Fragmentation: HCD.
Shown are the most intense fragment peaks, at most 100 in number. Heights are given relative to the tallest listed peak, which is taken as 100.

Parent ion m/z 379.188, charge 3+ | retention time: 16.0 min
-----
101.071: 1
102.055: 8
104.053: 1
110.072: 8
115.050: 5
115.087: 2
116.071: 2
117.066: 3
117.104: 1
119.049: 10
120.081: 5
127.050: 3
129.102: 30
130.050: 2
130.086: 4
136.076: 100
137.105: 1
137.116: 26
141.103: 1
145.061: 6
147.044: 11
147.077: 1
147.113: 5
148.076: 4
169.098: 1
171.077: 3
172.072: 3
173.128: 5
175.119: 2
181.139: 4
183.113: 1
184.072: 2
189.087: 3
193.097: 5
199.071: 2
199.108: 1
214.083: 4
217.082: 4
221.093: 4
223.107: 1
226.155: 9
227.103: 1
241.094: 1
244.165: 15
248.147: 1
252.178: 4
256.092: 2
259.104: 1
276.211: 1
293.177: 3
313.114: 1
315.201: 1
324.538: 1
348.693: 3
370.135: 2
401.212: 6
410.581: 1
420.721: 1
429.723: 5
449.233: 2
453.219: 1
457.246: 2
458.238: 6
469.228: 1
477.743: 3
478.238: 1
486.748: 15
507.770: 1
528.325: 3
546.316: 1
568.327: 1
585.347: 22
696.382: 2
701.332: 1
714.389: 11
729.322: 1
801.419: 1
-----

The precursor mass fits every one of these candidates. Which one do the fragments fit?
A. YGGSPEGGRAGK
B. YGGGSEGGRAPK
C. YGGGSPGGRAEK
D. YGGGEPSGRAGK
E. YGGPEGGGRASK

YGGGSEGGRAPK, labeled B.

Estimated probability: 99%
Ions assigned: [(147.11, "y1"), (244.17, "y2"), (315.20, "y3"), (528.33, "y5"), (585.35, "y6"), (293.18, "y6++"), (714.39, "y7"), (801.42, "y8"), (401.21, "y8++"), (429.72, "y9++"), (458.24, "y10++"), (486.75, "y11++"), (221.09, "b2"), (129.10, "y1-H2O"), (130.09, "y1-NH3"), (226.16, "y2-H2O"), (568.33, "y6-NH3"), (696.38, "y7-H2O"), (348.69, "y7-H2O++"), (420.72, "y9-H2O++"), (449.23, "y10-H2O++"), (477.74, "y11-H2O++"), (478.24, "y11-NH3++"), (193.10, "a2"), (115.05, "internal GG"), (117.07, "internal GS-CO"), (127.05, "internal GS-H2O"), (141.10, "internal AP-CO"), (145.06, "internal GS"), (169.10, "internal AP"), (172.07, "internal GGG"), (189.09, "internal SE-CO"), (199.07, "internal SE-H2O"), (217.08, "internal SE"), (259.10, "internal GGGS"), (102.06, "imm. E"), (136.08, "imm. Y")]